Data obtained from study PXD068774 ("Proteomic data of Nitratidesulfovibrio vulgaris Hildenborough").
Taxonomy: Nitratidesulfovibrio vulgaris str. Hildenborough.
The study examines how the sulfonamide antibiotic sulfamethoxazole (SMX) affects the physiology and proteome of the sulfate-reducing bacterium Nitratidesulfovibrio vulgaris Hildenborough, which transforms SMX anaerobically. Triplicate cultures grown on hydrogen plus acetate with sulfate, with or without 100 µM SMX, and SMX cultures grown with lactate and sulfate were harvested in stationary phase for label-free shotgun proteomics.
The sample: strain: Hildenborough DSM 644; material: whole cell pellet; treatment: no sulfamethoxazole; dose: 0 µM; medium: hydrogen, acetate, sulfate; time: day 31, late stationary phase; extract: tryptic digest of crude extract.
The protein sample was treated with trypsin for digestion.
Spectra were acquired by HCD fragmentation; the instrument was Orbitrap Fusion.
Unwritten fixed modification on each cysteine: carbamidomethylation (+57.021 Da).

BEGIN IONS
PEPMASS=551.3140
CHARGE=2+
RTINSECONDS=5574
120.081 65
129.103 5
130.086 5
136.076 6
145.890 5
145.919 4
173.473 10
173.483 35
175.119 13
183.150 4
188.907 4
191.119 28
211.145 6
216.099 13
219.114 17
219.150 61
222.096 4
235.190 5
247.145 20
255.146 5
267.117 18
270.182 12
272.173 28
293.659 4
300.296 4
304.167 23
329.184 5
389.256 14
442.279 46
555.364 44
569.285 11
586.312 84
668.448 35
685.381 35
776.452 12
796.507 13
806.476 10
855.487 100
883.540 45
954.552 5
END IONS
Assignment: FVGLVPAGWR
P(correct): 99%
PTMs: none | Monoisotopic mass: 1100.6131 Da | Explained intensity: 50% | Organism: Nitratidesulfovibrio vulgaris | Stretches of unproven order: P6-W9
What each peak is: y1+ (175.119) | y5+ (586.312) | y5++ (293.659) | y6+ (685.381) | y8+ (855.487) | y9+ (954.552) | b2+ (247.145) | b3+ (304.167) | y5-NH3+ (569.285) | a2+ (219.150) | int VGL (270.182) | imm F (120.081)
Further peaks fit a co-eluting peptide: AFSQLLGIPR/2 at m/z 551.32, with b2+ (219.114) | y2+ (272.173) | y4+ (442.279) | y5+ (555.364) | y6+ (668.448) | y7+ (796.507) | y8+ (883.540)